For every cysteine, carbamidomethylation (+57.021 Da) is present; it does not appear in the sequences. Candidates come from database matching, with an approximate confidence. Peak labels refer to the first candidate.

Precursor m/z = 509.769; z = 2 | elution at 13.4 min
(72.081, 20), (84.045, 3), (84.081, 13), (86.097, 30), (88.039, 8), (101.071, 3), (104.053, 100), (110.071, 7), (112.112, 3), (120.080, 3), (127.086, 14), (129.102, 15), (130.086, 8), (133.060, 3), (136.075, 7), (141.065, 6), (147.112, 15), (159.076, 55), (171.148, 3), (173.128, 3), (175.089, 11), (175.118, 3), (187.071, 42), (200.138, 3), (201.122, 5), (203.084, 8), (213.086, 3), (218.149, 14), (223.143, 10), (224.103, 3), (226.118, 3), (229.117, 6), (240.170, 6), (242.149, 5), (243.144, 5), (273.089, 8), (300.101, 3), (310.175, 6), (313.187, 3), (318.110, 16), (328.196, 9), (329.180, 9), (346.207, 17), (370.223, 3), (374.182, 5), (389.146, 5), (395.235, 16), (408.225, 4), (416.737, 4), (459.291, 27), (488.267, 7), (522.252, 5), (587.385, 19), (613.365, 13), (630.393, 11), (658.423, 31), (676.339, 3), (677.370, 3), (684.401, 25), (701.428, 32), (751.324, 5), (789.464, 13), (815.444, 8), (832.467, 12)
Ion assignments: 84.045 imm. Q-NH3, 84.081 imm. K-NH3, 86.097 imm. L/I, 88.039 a1, 101.071 imm. Q, 104.053 imm. M, 129.102 y1-H2O, 130.086 y1-NH3, 147.112 y1, 159.076 a2, 175.089 AM-CO internal, 187.071 b2, 200.138 y2-H2O, 201.122 y2-NH3, 203.084 AM internal, 218.149 y2, 242.149 IQ internal, 243.144 AK(+43.01) internal, 300.101 b3-H2O, 313.187 IQA internal, 318.110 b3, 328.196 y3-H2O, 329.180 y3-NH3, 346.207 y3, 374.182 MAK(+43.01) internal, 389.146 b4, 408.225 y7-NH3^2+, 416.737 y7^2+, 459.291 y4, 613.365 y5-NH3, 630.393 y5, 684.401 y6-NH3, 701.428 y6, 815.444 y7-NH3, 832.467 y7
Sequence: DAMAK(+43.01)IQAK
ID confidence: 90%
Formula: C42H75N13O14S | Monoisotopic mass: 1017.5277 Da | Matched intensity: 71% | Bonds covered: 7 of 8 | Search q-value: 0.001 | Protein match: Reticulon (RTN4, A0A8C0PRS7) | Location: 1184-1192 | Protein's organism: Canis lupus | Order not fixed by the main ion series: D1-A2

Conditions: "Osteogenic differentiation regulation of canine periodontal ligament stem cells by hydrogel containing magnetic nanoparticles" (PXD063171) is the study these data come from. The biological material was derived from Canis lupus lupus. The sample: material: periodontal ligament stem cells. The peptides come from proteins digested with trypsin. Instrument | Q Exactive.